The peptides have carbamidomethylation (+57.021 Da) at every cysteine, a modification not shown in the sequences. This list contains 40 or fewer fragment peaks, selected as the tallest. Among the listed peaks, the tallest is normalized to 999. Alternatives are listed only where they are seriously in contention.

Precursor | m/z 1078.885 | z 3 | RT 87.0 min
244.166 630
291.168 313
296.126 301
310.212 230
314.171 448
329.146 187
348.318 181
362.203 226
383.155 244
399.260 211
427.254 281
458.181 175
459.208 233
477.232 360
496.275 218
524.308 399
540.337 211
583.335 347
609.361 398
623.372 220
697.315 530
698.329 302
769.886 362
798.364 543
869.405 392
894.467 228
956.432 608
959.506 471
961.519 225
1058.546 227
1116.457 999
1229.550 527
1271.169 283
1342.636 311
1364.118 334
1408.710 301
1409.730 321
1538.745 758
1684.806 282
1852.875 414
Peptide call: VVDILSIVDNEVSPSEPVLLCSATGYDASGK (confidence 0.90)
Chemical formula: C140H228N34O51S; Measured neutral mass: 3233.633 Da
Annotation: [(291.168, "y3"), (310.212, "internal PVL"), (314.171, "b3"), (329.146, "internal VDN"), (362.203, "y4"), (399.260, "a4"), (427.254, "b4"), (477.232, "y5"), (540.337, "b5"), (609.361, "b6-H2O"), (697.315, "y7"), (769.886, "y15^2"), (798.364, "y8"), (869.405, "y9"), (956.432, "y10"), (1116.457, "y11"), (1229.550, "y12"), (1342.636, "y13"), (1538.745, "y15")]

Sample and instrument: The proteins were cleaved with trypsin. Precursor fragmentation: HCD.